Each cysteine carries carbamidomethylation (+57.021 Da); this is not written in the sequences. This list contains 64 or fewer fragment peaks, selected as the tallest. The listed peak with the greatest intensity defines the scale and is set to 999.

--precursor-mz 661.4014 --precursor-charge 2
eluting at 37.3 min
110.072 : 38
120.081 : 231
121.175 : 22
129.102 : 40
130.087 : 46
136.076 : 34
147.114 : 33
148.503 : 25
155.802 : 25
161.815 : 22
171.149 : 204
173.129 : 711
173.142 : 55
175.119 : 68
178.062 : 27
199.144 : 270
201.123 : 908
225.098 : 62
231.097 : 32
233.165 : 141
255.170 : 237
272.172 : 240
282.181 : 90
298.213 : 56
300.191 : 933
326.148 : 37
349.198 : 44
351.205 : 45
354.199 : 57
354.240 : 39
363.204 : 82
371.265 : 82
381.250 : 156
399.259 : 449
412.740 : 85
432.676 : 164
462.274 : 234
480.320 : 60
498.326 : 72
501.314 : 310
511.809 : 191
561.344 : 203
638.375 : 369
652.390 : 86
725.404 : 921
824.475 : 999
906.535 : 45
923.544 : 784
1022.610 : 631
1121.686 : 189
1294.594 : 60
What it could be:
1. SLVVVVSHTKPR [99%]
Formula: C59H104N18O16 | Monoisotopic mass: 1320.7878 Da | Precursor mass error: +0.4 ppm | Intensity explained: 88% | Cleavages seen: 9 of 11 | Protein match: WD repeat domain phosphoinositide-interacting protein 1 (WIPI1, Q5MNZ9) | Residues: 70-81 | Neutral mass: 1320.788 Da | Stretches of unproven order: S1-L2, T9-K10
Ions assigned: y1+ +R (175.119); y2+ +P (272.172); y4+ +TK (501.314); y5+ +H (638.375); y6+ +S (725.404); y6++ (363.204); y7+ +V (824.475); y7++ (412.740); y8+ +V (923.544); y8++ (462.274); y9+ +V (1022.610); y9++ (511.809); y10+ +V (1121.686); y10++ (561.344); b2+ +SL (201.123); b3+ +V (300.191); b4+ +V (399.259); b5+ +V (498.326); y6-H2O++ (354.199); b3-H2O+ (282.181); b4-H2O+ (381.250); b5-H2O+ (480.320); a2+ (173.129); a4+ (371.265); precursor-H2O++ (652.390); internal-VV-CO (171.149); internal-VV (199.144); internal-SH (225.098); internal-VVV (298.213); internal-SHT (326.148); immonium H (110.072)

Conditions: The sample was taken from Homo sapiens. How were the ions fragmented? By HCD.